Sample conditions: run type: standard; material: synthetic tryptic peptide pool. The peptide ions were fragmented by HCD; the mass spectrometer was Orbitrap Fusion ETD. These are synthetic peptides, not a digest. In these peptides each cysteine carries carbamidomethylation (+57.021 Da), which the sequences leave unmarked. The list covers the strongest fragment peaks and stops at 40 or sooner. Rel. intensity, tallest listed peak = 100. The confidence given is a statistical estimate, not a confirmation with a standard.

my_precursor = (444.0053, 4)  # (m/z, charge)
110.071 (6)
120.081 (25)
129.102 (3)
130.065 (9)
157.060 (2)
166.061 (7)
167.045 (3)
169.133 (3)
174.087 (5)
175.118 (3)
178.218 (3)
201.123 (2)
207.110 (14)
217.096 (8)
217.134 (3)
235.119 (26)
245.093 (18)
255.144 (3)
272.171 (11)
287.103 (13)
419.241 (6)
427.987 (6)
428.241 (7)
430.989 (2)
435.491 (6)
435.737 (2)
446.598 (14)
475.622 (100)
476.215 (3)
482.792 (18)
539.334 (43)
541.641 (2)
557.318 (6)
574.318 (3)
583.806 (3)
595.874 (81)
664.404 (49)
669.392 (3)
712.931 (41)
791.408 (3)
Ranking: {"NSFPHLLYRLLFPR": 0.99}
Mods: none | Theoretical neutral mass: 1771.9886 Da | Precursor mass error: +2.0 ppm | Matched intensity: 74% | Bonds covered: 8 of 13 | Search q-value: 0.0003 | Order not fixed by the main ion series: N1-F3, Y8-L11
Fragment annotation: 175.118 y1, 272.171 y2, 419.241 y3, 482.792 y7²⁺, 539.334 y8²⁺, 595.874 y9²⁺, 664.404 y10²⁺, 712.931 y11²⁺, 475.622 y11³⁺, 255.144 y2-NH3, 174.087 a2, 235.119 int. PH, 110.071 imm. H, 120.081 imm. F